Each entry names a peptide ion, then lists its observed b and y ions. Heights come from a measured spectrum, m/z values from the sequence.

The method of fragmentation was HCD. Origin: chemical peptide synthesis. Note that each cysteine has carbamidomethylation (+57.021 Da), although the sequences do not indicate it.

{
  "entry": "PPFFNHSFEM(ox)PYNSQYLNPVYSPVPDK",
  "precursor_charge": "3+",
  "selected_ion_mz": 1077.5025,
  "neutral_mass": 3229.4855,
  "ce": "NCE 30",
  "mz_array": [147.11, 262.14, 359.19, 370.68, 487.73, 501.27, 552.25, 555.31, 625.77, 642.35, 740.35, 755.83, 805.41, 812.85, 827.38, 856.36, 904.48, 920.39, 1001.53, 1103.49, 1115.57, 1228.66, 1250.53, 1391.72, 1606.81],
  "intensity_array": [13, 7, 100, 3, 4, 5, 20, 39, 65, 38, 14, 7, 26, 13, 6, 24, 5, 14, 82, 27, 38, 23, 46, 12, 6],
  "annotation": ["y_1", "y_2", "y_3", "b_6 2+", "b_8 2+", "y_9 2+", "b_9 2+", "y_5", "b_10 2+", "y_6", "b_6", "b_12 2+", "y_7", "b_13 2+", "b_7", "b_14 2+", "y_8", "b_15 2+", "y_9", "b_9", "y_10", "y_11", "b_10", "y_12", "y_14"]
}

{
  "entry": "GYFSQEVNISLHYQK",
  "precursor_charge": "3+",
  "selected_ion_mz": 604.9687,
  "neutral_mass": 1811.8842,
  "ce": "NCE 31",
  "mz_array": [147.11, 221.09, 275.17, 288.15, 344.69, 368.16, 388.21, 438.23, 444.75, 455.19, 501.77, 551.31, 575.29, 583.25, 615.83, 679.86, 688.38, 712.29, 723.37, 775.41, 796.91, 811.36, 888.49, 1002.54, 1101.61, 1230.65, 1358.71],
  "intensity_array": [16, 71, 13, 3, 1, 15, 5, 38, 3, 7, 13, 13, 46, 1, 17, 15, 20, 2, 49, 100, 21, 1, 26, 66, 37, 27, 3],
  "annotation": ["y_1", "b_2", "y_2", "y_4 2+", "y_5 2+", "b_3", "y_6 2+", "y_3", "y_7 2+", "b_4", "y_8 2+", "y_9 2+", "y_4", "b_5", "y_10 2+", "y_11 2+", "y_5", "b_6", "y_12 2+", "y_6", "y_13 2+", "b_7", "y_7", "y_8", "y_9", "y_10", "y_11"]
}

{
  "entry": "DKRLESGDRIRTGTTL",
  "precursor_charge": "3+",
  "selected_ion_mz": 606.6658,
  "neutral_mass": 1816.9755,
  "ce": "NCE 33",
  "mz_array": [132.10, 233.15, 244.13, 400.23, 451.22, 459.28, 529.27, 545.30, 588.82, 642.36, 648.37, 653.34, 709.88, 761.45, 786.41, 901.44],
  "intensity_array": [47, 27, 8, 7, 5, 80, 19, 9, 100, 31, 6, 15, 35, 10, 10, 17],
  "annotation": ["y_1", "y_2", "b_2", "b_3", "b_8 2+", "y_8 2+", "b_9 2+", "y_10 2+", "y_11 2+", "b_5", "y_6", "y_12 2+", "y_13 2+", "y_7", "b_7", "b_8"]
}

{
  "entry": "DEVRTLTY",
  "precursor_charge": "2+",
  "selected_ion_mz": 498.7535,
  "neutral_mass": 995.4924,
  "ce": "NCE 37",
  "mz_array": [182.08, 245.08, 250.63, 283.13, 301.15, 344.15, 500.25, 601.29, 653.36, 714.38, 752.43, 815.43, 881.47],
  "intensity_array": [100, 37, 1, 34, 2, 5, 28, 47, 23, 45, 48, 22, 2],
  "annotation": ["y_1", "b_2", "b_4 2+", "y_2", "b_5 2+", "b_3", "b_4", "b_5", "y_5", "b_6", "y_6", "b_7", "y_7"]
}

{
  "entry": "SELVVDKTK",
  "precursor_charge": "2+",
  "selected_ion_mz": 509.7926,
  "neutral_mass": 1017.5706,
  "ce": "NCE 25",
  "mz_array": [147.11, 217.08, 248.16, 295.68, 330.17, 345.21, 376.26, 401.76, 429.23, 466.28, 491.28, 528.30, 590.35, 643.33, 689.42, 771.42, 802.50, 872.47, 931.55],
  "intensity_array": [8, 100, 7, 1, 72, 1, 17, 66, 24, 9, 23, 5, 94, 5, 82, 1, 75, 5, 1],
  "annotation": ["y_1", "b_2", "y_2", "y_5 2+", "b_3", "y_6 2+", "y_3", "y_7 2+", "b_4", "y_8 2+", "y_4", "b_5", "y_5", "b_6", "y_6", "b_7", "y_7", "b_8", "y_8"]
}

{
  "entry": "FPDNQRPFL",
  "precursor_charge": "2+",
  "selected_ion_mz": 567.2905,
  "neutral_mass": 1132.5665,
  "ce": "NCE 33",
  "mz_array": [132.10, 245.13, 279.17, 360.16, 376.22, 428.21, 493.76, 501.74, 532.32, 660.38, 758.36, 774.43, 855.41, 889.45, 986.51],
  "intensity_array": [7, 11, 2, 4, 8, 10, 100, 3, 9, 11, 7, 35, 4, 76, 37],
  "annotation": ["y_1", "b_2", "y_2", "b_3", "y_3", "b_7 2+", "y_8 2+", "b_8 2+", "y_4", "y_5", "b_6", "y_6", "b_7", "y_7", "y_8"]
}

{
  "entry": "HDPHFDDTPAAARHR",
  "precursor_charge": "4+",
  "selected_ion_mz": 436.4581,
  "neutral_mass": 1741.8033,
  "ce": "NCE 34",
  "mz_array": [175.12, 244.11, 253.09, 260.15, 305.68, 312.18, 317.64, 341.20, 350.15, 375.15, 389.73, 432.67, 440.25, 465.23, 468.28, 483.19, 487.20, 497.58, 497.76, 555.28, 610.35, 628.81, 697.34, 778.44, 879.49],
  "intensity_array": [43, 15, 100, 1, 3, 8, 2, 4, 8, 9, 29, 9, 65, 36, 1, 4, 22, 7, 37, 48, 1, 56, 6, 5, 1],
  "annotation": ["y_1", "b_4 2+", "b_2", "y_7 3+", "y_5 2+", "y_2", "b_5 2+", "y_6 2+", "b_3", "b_6 2+", "y_7 2+", "b_7 2+", "y_8 2+", "y_12 3+", "y_3", "b_8 2+", "b_4", "y_13 3+", "y_9 2+", "y_10 2+", "y_5", "y_11 2+", "y_12 2+", "y_7", "y_8"]
}

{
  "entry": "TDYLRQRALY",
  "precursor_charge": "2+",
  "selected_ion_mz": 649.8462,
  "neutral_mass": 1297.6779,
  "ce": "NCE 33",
  "mz_array": [182.08, 217.08, 295.17, 366.20, 380.15, 403.74, 460.28, 467.25, 493.23, 502.77, 522.30, 541.81, 559.31, 599.32, 777.39, 806.46, 919.55],
  "intensity_array": [7, 9, 3, 1, 6, 2, 13, 10, 1, 4, 3, 100, 7, 3, 1, 1, 1],
  "annotation": ["y_1", "b_2", "y_2", "y_3", "b_3", "y_6 2+", "y_7 2+", "b_7 2+", "b_4", "b_8 2+", "y_4", "y_8 2+", "b_9 2+", "y_9 2+", "b_6", "y_6", "y_7"]
}

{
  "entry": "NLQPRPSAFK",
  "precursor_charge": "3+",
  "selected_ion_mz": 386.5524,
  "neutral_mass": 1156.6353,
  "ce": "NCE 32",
  "mz_array": [147.11, 183.11, 228.13, 275.16, 294.18, 353.21, 356.19, 401.73, 452.25, 465.76, 522.30, 549.30, 609.35, 705.40, 706.40, 802.46],
  "intensity_array": [88, 25, 12, 1, 22, 4, 4, 100, 3, 7, 5, 16, 7, 2, 1, 17],
  "annotation": ["y_1", "y_3 2+", "b_2", "y_5 2+", "y_2", "y_6 2+", "b_3", "y_7 2+", "y_4", "y_8 2+", "y_9 2+", "y_5", "b_5", "y_6", "b_6", "y_7"]
}

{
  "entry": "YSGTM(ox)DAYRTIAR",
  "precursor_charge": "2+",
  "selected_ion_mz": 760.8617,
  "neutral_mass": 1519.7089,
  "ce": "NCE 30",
  "mz_array": [175.12, 246.16, 251.10, 359.24, 425.75, 460.29, 483.26, 635.81, 850.49, 1346.60],
  "intensity_array": [60, 9, 10, 6, 100, 14, 6, 10, 8, 10],
  "annotation": ["y_1", "y_2", "b_2", "y_3", "y_7 2+", "y_4", "y_8 2+", "y_11 2+", "y_7", "b_12"]
}

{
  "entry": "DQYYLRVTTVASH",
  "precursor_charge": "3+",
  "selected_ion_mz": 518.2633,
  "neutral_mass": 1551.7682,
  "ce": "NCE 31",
  "mz_array": [156.08, 207.11, 243.11, 244.09, 308.16, 314.15, 407.16, 413.21, 420.21, 435.74, 492.29, 514.26, 570.22, 573.82, 615.31, 655.35, 655.84, 714.38, 839.40, 870.48, 983.56],
  "intensity_array": [81, 1, 26, 56, 2, 16, 5, 7, 2, 10, 30, 11, 1, 62, 6, 100, 64, 3, 1, 1, 1],
  "annotation": ["y_1", "y_4 2+", "y_2", "b_2", "y_6 2+", "y_3", "b_3", "y_4", "b_6 2+", "y_8 2+", "y_9 2+", "y_5", "b_4", "y_10 2+", "y_6", "y_11 2+", "b_11 2+", "y_7", "b_6", "y_8", "y_9"]
}

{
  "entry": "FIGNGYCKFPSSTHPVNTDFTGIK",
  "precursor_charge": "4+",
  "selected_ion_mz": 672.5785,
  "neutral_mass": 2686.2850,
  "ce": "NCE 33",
  "mz_array": [147.11, 260.20, 261.16, 317.22, 318.18, 418.27, 534.27, 546.29, 565.33, 614.82, 652.31, 665.34, 679.34, 708.86, 733.69, 752.38, 752.70, 757.35, 781.41, 790.71, 791.03, 800.90, 809.72, 810.04, 847.41, 874.44, 895.45, 938.48, 940.43, 994.52, 1018.50, 1087.50, 1091.57, 1228.63],
  "intensity_array": [38, 8, 40, 18, 6, 12, 13, 37, 26, 15, 5, 5, 7, 6, 4, 13, 7, 8, 11, 5, 10, 80, 86, 97, 18, 35, 35, 12, 7, 12, 16, 4, 100, 5],
  "annotation": ["y_1", "y_2", "b_2", "y_3", "b_3", "y_4", "y_15 3+", "y_10 2+", "y_5", "y_11 2+", "b_6", "y_12 2+", "y_18 3+", "y_13 2+", "y_19 3+", "y_14 2+", "y_20 3+", "b_20 3+", "y_7", "y_21 3+", "b_21 3+", "y_15 2+", "y_22 3+", "b_22 3+", "y_23 3+", "y_16 2+", "y_8", "y_17 2+", "b_8", "y_9", "y_18 2+", "b_9", "y_10", "y_11"]
}

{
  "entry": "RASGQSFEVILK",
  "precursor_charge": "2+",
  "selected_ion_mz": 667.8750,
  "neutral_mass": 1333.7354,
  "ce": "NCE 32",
  "mz_array": [147.11, 228.15, 260.20, 294.15, 315.18, 367.68, 372.20, 373.28, 432.20, 472.35, 481.74, 500.26, 538.28, 587.29, 594.82, 601.39, 734.36, 748.46, 863.40, 962.47, 1020.57, 1075.55, 1107.60, 1178.64, 1188.64],
  "intensity_array": [73, 1, 87, 2, 1, 6, 1, 24, 42, 12, 26, 8, 5, 15, 1, 2, 15, 1, 100, 93, 1, 67, 1, 1, 25],
  "annotation": ["y_1", "b_2", "y_2", "b_6 2+", "b_3", "b_7 2+", "b_4", "y_3", "b_8 2+", "y_4", "b_9 2+", "b_5", "b_10 2+", "b_6", "b_11 2+", "y_5", "b_7", "y_6", "b_8", "b_9", "y_9", "b_10", "y_10", "y_11", "b_11"]
}